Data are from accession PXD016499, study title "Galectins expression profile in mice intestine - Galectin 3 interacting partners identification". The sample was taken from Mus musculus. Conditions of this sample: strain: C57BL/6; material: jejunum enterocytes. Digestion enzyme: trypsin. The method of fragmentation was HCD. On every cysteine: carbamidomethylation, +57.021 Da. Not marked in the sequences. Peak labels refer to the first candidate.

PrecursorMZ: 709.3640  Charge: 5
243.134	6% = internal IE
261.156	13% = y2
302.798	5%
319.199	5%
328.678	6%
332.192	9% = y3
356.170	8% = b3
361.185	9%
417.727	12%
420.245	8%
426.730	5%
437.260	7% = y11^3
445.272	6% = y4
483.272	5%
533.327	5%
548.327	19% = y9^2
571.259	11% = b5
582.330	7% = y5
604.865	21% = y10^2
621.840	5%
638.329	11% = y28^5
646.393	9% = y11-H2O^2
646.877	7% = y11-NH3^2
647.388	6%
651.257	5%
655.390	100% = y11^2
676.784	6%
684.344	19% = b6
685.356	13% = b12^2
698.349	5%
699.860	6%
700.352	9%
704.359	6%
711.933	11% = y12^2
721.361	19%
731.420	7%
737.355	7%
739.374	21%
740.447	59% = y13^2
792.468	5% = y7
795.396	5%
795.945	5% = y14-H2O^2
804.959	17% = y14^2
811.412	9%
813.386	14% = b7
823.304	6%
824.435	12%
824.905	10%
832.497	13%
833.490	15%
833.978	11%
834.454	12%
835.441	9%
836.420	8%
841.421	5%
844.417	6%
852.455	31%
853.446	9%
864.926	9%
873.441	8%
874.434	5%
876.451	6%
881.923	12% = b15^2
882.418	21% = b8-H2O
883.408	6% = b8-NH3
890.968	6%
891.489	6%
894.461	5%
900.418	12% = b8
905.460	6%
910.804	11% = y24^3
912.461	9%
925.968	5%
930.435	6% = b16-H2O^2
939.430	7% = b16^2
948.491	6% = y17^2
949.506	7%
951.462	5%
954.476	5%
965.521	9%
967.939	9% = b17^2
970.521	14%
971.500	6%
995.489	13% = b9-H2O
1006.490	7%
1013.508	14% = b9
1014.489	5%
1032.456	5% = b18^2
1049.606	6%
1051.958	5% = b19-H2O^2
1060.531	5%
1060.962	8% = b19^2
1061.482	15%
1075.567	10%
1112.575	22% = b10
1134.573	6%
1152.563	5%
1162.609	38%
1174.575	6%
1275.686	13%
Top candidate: FAHTNIESLVKEYDDN[Deamidated]GEGITIFRPLHLANK (prob. 0.95)
Formula: C159H244N42O50 | Theoretical neutral mass: 3541.7841 Da | Bonds covered: 22 of 30 | Protein: Protein disulfide-isomerase A3 (Pdia3, P27773) | Residues: 184-214 | Protein's organism: Mus musculus | Precursor neutral mass: 3541.784 Da | Stretches of unproven order: F1-H3, T4-N5, K11-E12, Y13-D14, F23-R24, P25-L26, N30-K31